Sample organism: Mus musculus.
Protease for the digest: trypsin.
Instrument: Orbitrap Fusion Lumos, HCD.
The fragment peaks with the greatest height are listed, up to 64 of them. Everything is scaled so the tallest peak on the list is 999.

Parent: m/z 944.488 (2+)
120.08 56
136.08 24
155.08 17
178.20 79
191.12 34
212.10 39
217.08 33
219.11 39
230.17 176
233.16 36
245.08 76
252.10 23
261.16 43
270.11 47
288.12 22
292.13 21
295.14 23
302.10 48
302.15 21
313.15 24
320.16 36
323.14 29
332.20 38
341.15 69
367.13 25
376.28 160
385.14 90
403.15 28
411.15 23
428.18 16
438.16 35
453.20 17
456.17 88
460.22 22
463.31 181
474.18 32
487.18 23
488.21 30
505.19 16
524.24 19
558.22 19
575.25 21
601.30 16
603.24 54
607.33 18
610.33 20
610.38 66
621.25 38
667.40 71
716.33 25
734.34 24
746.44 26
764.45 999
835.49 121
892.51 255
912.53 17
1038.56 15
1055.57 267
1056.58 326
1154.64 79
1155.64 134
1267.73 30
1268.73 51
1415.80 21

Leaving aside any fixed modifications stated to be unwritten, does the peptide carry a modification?
Yes, a TMT 6/10/11-plex tag on K16.

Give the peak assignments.
mz,ion
120.08,imm(F)
136.08,imm(Y)
155.08,int(PG)
191.12,int(AF-CO)
217.08,a2
219.11,int(AF)
230.17,cleaved tag
233.16,int(FL-CO)
245.08,b2
261.16,int(FL)
270.11,int(EGT-H2O)
288.12,int(EGT)
292.13,int(YGA)
302.10,b3
302.15,int(PGF)
320.16,int(TAF)
332.20,int(AFL)
376.28,y1
385.14,b4-H2O
403.15,b4
456.17,b5-H2O
463.31,y2
474.18,b5
603.24,b6-H2O
610.38,y3
621.25,b6
667.40,y4
716.33,b7-H2O
734.34,b7
746.44,y5-H2O
764.45,y5
835.49,y6
892.51,y7
1055.57,y8
1056.58,y8 iso1
1154.64,y9
1267.73,y10

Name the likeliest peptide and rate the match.
DEGTAFLVYGAPGFSK[TMT6plex] (0.99)

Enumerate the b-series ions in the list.
b2, b3, b4, b5, b6 and b7.

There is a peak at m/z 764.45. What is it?
The m/z 764.45 peak is y5, meaning the last 5 residues (PGFSK), charge 1+.